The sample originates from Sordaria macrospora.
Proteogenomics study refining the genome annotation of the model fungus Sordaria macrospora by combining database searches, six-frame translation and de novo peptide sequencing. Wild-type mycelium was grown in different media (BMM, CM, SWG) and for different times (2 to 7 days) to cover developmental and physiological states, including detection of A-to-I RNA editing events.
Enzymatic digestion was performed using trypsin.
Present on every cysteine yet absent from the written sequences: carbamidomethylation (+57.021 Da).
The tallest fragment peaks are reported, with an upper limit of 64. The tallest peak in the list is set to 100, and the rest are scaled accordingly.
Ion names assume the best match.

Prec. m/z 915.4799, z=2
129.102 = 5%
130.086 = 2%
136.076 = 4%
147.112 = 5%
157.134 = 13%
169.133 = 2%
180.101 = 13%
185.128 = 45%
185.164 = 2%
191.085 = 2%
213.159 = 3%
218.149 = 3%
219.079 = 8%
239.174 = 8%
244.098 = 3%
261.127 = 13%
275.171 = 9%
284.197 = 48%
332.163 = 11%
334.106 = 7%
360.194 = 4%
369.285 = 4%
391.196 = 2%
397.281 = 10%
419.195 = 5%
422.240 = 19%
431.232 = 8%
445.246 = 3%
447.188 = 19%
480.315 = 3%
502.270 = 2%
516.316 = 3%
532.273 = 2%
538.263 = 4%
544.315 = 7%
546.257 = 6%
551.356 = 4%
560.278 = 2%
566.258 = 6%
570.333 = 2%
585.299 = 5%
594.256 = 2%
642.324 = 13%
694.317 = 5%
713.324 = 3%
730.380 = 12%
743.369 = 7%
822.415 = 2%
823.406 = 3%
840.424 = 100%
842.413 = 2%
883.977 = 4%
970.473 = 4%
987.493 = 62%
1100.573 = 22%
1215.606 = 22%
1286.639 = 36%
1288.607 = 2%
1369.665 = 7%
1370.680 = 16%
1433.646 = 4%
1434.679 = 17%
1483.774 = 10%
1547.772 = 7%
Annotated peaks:
129.102  y1-H2O
130.086  y1-NH3
136.076  Y immonium
147.112  y1
157.134  a2
185.128  b2
185.164  int LV-CO
191.085  int M(ox)A-CO
213.159  int LV
218.149  y2
219.079  int M(ox)A
261.127  int LM(ox)
275.171  y3
284.197  b3
332.163  int LM(ox)A
334.106  int M(ox)AD
360.194  int VLM(ox)
369.285  a4
397.281  b4
419.195  int PTGY
422.240  y4
431.232  int VLM(ox)A
447.188  int LM(ox)AD
480.315  b5-CH4SO
544.315  b5
551.356  b6-CH4SO
566.258  int PTGYF
585.299  y5
642.324  y6
730.380  b7
743.369  y7
822.415  y8-H2O
840.424  y8
970.473  y9-NH3
987.493  y9
1100.573  y10
1215.606  y11
1286.639  y12
Best candidate: ALVLM(ox)ADIFPTGYFGAK
Assignment confidence: very strong
Elemental formula: C87H132N18O23S; Theoretical neutral mass: 1828.9433 Da; Precursor mass error: +1.0 ppm; Explained intensity: 80%; Cleavages seen: 15 of 16; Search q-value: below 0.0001; Protein: S-(Hydroxymethyl)glutathione dehydrogenase (SMACR_00118, A0A8S8ZQR7); Protein positions: 159-175; Protein's organism: Sordaria macrospora; Precursor neutral mass: 1828.945 Da